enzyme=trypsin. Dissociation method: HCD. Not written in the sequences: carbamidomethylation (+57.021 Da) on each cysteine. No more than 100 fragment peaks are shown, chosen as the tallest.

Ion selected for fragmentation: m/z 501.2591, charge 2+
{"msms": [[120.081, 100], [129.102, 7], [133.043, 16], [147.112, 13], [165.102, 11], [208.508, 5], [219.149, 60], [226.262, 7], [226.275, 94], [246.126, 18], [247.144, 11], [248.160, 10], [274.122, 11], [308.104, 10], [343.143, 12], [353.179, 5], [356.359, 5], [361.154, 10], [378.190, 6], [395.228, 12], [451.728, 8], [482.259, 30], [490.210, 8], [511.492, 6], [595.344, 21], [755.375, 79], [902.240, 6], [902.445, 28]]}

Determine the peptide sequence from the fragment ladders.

The 2+ precursor at m/z 501.2591 corresponds to a neutral mass of 1000.504 Da.

Beginning at water plus a proton (19.018), read the y ions from the C-terminus:
y1 147.112: +128.094 = K
y2 248.160: +101.048 = T
y3 395.228: +147.068 = F
y4 482.259: +87.031 = S
y5 595.344: +113.085 = L/I
y6 755.375: +160.031 = C(+57.02)
y7 902.445: +147.070 = F
Remaining mass between the last y ion and MH+: 99.07 = V

Match: VFCISFTK, calculated mass 1000.505 Da. Caveat: nothing in these steps tells L from I.

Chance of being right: 99%
Annotated peaks: 120.081 imm(F), 129.102 y1-H2O, 133.043 imm(C(cam)), 147.112 y1, 219.149 a2, 246.126 int CI-CO, 247.144 b2, 248.160 y2, 274.122 int CI, 308.104 int FC, 343.143 int CIS-H2O, 361.154 int CIS, 378.190 y6++, 395.228 y3, 451.728 y7++, 482.259 y4, 595.344 y5, 755.375 y6, 902.445 y7